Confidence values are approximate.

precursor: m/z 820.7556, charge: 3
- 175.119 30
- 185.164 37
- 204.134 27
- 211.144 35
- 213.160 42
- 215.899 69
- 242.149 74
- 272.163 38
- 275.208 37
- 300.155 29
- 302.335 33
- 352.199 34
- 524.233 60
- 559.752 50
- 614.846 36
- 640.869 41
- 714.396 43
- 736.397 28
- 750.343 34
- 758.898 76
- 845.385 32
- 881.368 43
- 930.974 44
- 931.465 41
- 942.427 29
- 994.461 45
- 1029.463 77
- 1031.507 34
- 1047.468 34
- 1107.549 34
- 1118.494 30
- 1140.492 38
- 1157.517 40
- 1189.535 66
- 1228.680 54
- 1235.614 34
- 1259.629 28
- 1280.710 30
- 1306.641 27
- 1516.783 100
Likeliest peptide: SAIQSLGDTAPLAQLLMEAC(cam)DKK [strong]
PTMs: carbamidomethylation on C20; Chemical formula: C104H178N28O36S2; Monoisotopic mass: 2459.2400 Da; Precursor error: +2.0 ppm; Explained intensity: 30%; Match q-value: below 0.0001; Order taken from the database: S1-I3, Q4-L6, G7-A10, P11-L12, E18-D21
Labelled peaks:
* 272.163 = b3
* 275.208 = y2
* 750.343 = y6
* 758.898 = y13^2
* 881.368 = y7
* 930.974 = y17^2
* 994.461 = y8
* 1107.549 = y9
* 1235.614 = y10
* 1306.641 = y11
* 1516.783 = y13

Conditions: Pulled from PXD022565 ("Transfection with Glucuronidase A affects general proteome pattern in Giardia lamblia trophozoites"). The sample under study is from Giardia duodenalis assemblage B. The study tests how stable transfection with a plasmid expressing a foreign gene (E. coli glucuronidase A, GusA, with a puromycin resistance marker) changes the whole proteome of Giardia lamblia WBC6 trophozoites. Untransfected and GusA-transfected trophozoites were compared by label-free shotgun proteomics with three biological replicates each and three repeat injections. The sample: strain: WBC6; material: trophozoites; genotype: wild type (untransfected); medium: modified TYI-S-33. Digestion was done with trypsin. Tandem mass spectra were obtained on Q Exactive HF by means of HCD fragmentation.